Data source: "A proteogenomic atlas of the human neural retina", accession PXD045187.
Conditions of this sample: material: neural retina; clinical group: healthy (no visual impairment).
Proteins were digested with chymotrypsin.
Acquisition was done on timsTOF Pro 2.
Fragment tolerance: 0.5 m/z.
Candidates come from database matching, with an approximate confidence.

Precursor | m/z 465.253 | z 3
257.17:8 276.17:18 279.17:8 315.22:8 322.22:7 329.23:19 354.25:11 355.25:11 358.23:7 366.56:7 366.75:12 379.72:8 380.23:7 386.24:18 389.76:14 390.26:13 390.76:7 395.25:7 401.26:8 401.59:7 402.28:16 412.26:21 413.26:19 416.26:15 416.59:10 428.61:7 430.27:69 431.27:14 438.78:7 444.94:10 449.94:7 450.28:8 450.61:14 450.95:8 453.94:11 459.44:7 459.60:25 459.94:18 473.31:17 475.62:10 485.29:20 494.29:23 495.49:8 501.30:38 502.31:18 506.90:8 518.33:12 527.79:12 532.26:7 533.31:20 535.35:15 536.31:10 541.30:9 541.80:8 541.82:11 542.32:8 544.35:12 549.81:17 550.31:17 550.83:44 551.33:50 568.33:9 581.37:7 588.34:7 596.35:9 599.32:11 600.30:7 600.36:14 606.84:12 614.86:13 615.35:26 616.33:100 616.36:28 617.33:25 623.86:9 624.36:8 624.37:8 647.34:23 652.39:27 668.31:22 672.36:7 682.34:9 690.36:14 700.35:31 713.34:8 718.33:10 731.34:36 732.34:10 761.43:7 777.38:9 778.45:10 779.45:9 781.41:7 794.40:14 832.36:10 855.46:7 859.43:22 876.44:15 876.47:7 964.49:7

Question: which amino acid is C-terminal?
F, phenylalanine.

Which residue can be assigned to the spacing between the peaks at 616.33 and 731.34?
The distance between the peaks is 115.01, which fits the residue mass of aspartate (D), 115.03.

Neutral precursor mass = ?
1392.737 Da [(m/z − 1.00728) × 3].

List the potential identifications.
#1 RTATADDKKLQF - 99%

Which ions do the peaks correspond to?
276.17 y(2)-18; 329.23 b(3); 389.76 y(6)^2; 402.28 a(4); 412.26 b(4)-18; 430.27 b(4) or b(8)^2; 473.31 a(5); 494.29 b(9)^2; 501.30 b(5); 518.33 y(4)-17; 533.31 y(9)^2; 535.35 y(4); 550.83 b(10)^2; 614.86 b(11)^2; 616.33 b(6); 713.34 b(7)-18; 731.34 b(7); 732.34 b(7) isotope; 761.43 y(6)-17; 778.45 y(6); 859.43 b(8); 876.47 y(7)-17; 964.49 y(8)

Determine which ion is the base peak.
That peak, m/z 616.33, is b(6): the first 6 residues (RTATAD), charge 1+.

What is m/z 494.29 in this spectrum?
The ion observed at m/z 494.29 is b(9)^2. It represents the first 9 residues (RTATADDKK), charge 2+.